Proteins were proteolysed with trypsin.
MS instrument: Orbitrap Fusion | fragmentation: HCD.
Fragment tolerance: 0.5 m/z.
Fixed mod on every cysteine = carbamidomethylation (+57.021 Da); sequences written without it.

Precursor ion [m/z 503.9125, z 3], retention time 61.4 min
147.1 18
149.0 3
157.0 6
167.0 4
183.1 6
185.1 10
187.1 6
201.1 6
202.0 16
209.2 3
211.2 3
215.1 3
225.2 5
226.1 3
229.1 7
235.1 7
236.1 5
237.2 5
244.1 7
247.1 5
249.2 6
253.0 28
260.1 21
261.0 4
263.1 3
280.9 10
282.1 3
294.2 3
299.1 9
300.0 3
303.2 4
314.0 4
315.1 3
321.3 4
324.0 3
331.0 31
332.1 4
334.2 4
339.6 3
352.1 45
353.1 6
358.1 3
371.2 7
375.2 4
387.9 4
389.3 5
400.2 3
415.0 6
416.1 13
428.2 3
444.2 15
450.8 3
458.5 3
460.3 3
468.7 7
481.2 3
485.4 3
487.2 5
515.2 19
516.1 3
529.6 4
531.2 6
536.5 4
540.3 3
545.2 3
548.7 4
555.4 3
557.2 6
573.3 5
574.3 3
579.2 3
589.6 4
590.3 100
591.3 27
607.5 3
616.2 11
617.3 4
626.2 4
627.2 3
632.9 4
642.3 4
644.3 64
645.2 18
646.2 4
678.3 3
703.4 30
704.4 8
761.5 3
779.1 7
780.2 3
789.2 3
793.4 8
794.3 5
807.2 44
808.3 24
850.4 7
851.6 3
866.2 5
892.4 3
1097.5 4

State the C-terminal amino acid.
K (lysine).

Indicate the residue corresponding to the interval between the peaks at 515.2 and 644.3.
A difference of 129.1 is observed; it matches glutamate (E), residue mass 129.0.

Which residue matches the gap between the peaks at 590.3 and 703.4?
The match is leucine or isoleucine (L/I): gap 113.1, residue mass 113.1.

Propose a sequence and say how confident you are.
{"DHVYEYISNEIK": 0.99}

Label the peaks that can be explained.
{"y1": 147.1, "b2": 253.0, "y2": 260.1, "b3 or y6^2": 352.1, "y3-H2O": 371.2, "b4": 515.2, "b4+i": 516.1, "y5-NH3": 573.3, "y5": 590.3, "y5+i": 591.3, "a5": 616.2, "b5": 644.3, "b5+i": 645.2, "y6": 703.4, "y6+i": 704.4, "b6": 807.2, "b6+i": 808.3}

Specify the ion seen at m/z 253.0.
m/z 253.0: b2, the first 2 residues (DH), charge 1+.

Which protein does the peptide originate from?
Transcriptional regulator, GntR family (HMPREF0389_01357, D6GTB9), residues 10 to 21.

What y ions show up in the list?
y1, y2, y5 and y6.